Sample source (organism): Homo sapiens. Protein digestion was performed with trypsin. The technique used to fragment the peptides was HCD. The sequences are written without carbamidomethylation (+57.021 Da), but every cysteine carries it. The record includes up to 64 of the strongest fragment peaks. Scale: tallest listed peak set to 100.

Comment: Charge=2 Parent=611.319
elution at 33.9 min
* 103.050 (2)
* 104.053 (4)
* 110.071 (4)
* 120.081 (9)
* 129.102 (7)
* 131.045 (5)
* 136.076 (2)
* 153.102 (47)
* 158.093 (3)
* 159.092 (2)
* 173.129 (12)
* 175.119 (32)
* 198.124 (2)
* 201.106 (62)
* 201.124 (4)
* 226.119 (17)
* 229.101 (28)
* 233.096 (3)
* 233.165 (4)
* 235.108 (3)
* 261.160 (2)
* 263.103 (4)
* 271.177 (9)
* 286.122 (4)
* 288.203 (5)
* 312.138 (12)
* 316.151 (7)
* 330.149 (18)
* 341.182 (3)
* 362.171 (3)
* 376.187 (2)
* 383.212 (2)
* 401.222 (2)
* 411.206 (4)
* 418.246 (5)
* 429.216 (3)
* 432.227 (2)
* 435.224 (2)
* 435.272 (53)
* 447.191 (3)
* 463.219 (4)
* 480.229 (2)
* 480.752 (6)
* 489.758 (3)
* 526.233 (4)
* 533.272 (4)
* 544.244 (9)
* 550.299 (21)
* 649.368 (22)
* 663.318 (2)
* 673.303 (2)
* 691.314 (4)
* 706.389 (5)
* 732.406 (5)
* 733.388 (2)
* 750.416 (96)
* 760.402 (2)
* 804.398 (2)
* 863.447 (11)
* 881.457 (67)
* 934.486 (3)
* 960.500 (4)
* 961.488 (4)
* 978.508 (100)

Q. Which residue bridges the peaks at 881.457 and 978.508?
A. Measured gap 97.051 versus residue mass 97.053: a match to proline (P).

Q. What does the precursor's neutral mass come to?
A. 1220.623 Da [(m/z − 1.00728) × 2].

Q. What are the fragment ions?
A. 103.05 [a1], 104.05 [Imm-M], 120.08 [Imm-F], 131.05 [b1], 158.09 [y1-NH3], 173.13 [int TV-CO], 175.12 [y1], 201.11 [int PM-CO], 201.12 [int TV], 226.12 [b2-H2O], 229.10 [int PM], 233.10 [int MT], 233.17 [int FI-CO], 235.11 [int DF-CO], 261.16 [int FI], 263.10 [int DF], 271.18 [y2-NH3], 288.20 [y2], 312.14 [int PMT-H2O], 316.15 [int TVD], 330.15 [int PMT], 341.18 [b3], 362.17 [int VDF], 376.19 [int DFI], 418.25 [y3-NH3], 429.22 [int PMTV], 432.23 [y7-H2O²⁺], 435.27 [y3], 447.19 [int MTVD], 463.22 [int TVDF], 480.75 [y8-H2O²⁺], 489.76 [y8²⁺], 533.27 [y4-NH3], 544.24 [int PMTVD], 550.30 [y4], 649.37 [y5], 691.31 [int PMTVDF], 732.41 [y6-H2O], 733.39 [y6-NH3], 750.42 [y6], 863.45 [y7-H2O], 881.46 [y7], 960.50 [y8-H2O], 961.49 [y8-NH3], 978.51 [y8]

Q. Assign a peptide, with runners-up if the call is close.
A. [Carbamyl]-SIPMTVDFIR (almost certain, 99%)

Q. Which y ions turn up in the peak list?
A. y1, y2, y3, y4, y5, y6, y7 and y8.

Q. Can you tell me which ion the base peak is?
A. m/z 978.508 is assigned as y8, that is, the last 8 residues (PMTVDFIR), charge 1+.

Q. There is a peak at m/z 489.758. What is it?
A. mz=489.758; ion=y8²⁺; description=the last 8 residues (PMTVDFIR), charge 2+